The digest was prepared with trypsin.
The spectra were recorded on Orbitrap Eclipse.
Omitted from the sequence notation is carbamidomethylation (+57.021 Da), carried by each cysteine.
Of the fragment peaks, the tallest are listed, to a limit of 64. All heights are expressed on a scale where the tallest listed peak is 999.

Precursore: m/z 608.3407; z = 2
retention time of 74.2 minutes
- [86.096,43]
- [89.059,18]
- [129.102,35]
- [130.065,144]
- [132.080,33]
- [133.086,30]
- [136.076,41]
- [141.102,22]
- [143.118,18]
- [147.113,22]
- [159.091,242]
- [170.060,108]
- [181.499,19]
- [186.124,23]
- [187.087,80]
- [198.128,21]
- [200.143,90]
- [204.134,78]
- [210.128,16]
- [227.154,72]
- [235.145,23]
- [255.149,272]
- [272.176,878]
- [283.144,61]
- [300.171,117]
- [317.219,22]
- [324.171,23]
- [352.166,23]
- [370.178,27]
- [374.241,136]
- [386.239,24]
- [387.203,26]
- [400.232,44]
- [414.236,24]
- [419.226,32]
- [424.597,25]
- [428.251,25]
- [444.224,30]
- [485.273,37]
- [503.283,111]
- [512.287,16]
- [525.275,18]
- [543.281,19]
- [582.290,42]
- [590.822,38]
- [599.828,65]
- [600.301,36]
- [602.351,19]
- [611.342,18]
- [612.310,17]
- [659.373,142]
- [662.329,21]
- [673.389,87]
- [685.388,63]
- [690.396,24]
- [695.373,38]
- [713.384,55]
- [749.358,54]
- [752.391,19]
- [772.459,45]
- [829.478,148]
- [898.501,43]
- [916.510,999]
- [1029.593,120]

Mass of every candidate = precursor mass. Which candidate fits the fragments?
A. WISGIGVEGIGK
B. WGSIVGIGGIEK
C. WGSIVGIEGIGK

Candidate A, WISGIGVEGIGK. Matched ions (b and y): 14 for A, 6 for B and 9 for C.

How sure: highly likely
Marked peaks:
147.11,y1 +K
204.13,y2 +G
317.22,y3 +I
374.24,y4 +G
503.28,y5 +E
602.35,y6 +V
659.37,y7 +G
772.46,y8 +I
829.48,y9 +G
916.51,y10 +S
1029.59,y11 +I
300.17,b2 +WI
387.20,b3 +S
444.22,b4 +G
129.10,y1-H2O
186.12,y2-H2O
485.27,y5-H2O
898.50,y10-H2O
272.18,a2
599.83,prec-NH3 2+
86.10,Imm-L/I
159.09,Imm-W